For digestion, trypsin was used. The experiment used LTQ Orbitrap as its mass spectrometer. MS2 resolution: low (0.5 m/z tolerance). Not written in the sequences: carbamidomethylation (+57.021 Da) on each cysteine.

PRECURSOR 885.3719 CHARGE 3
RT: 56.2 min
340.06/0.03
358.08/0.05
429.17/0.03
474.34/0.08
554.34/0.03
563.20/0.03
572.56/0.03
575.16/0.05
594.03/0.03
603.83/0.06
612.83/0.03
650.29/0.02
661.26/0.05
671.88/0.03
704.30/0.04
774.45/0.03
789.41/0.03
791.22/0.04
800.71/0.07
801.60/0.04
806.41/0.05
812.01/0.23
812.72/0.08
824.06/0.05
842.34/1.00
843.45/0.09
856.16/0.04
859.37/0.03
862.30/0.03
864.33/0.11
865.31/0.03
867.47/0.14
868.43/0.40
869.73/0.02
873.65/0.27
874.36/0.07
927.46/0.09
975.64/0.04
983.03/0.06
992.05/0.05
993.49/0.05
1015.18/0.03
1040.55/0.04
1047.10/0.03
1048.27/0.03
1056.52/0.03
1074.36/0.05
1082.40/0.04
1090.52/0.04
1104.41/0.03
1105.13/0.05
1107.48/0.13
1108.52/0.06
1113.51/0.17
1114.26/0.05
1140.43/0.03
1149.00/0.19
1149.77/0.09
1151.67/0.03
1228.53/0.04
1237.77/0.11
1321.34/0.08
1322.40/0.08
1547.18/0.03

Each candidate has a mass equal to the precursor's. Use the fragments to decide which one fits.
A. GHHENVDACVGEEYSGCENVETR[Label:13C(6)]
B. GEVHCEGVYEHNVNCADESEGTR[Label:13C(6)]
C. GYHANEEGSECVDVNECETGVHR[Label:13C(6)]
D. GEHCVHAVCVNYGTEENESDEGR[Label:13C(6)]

C.

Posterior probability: 99%
Peak identities: 575.16 -> y5 | 704.30 -> y6 | 864.33 -> y7 | 993.49 -> y8 | 1107.48 -> y9 | 554.34 -> y9(2+) | 603.83 -> y10(2+) | 661.26 -> y11(2+) | 927.46 -> y16(2+) | 992.05 -> y17(2+) | 1113.51 -> y19(2+) | 1149.00 -> y20(2+) | 812.01 -> y21(3+) | 358.08 -> b3 | 429.17 -> b4 | 1074.36 -> b10 | 774.45 -> b14(2+) | 1040.55 -> b18(2+) | 1237.77 -> b22(2+) | 340.06 -> b3-H2O | 865.31 -> y7 13C | 1108.52 -> y9 13C